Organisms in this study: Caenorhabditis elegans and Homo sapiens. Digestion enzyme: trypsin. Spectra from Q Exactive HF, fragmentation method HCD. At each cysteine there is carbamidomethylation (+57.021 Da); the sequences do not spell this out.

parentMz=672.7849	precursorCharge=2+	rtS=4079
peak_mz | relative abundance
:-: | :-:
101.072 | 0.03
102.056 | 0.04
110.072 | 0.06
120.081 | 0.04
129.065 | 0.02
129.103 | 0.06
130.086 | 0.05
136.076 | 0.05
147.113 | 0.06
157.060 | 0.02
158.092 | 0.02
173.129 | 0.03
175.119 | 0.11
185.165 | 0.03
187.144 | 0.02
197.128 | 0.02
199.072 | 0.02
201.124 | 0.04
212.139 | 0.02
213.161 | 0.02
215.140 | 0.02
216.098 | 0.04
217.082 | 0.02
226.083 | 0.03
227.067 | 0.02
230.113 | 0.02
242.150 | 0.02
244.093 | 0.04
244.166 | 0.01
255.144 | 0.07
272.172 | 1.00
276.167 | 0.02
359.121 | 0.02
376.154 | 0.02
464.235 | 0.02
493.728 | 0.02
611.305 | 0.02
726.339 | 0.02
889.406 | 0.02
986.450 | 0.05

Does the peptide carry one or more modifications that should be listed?
No, none.

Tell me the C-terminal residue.
Lysine [K].

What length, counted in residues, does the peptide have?
The peptide is 11 residues long.

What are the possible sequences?
NEDPYDFTSEK
Estimated confidence: secure

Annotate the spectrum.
{"y1": 147.11, "y4": 464.24, "y5": 611.31, "y6": 726.34, "y8": 986.45, "y8^2": 493.73, "b2": 244.09, "b3": 359.12, "y1-H2O": 129.10, "y1-NH3": 130.09, "b2-H2O": 226.08, "b2-NH3": 227.07, "a2": 216.10, "int(DPY)": 376.15, "Imm-E": 102.06, "Imm-F": 120.08, "Imm-Y": 136.08}

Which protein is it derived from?
RNA-directed RNA polymerase (ego-1, G5EBQ3, Caenorhabditis elegans), residues 993 to 1003.

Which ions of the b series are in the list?
b2 and b3.

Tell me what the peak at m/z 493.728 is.
For m/z 493.728, the assignment is y8^2: the last 8 residues (PYDFTSEK), charge 2+.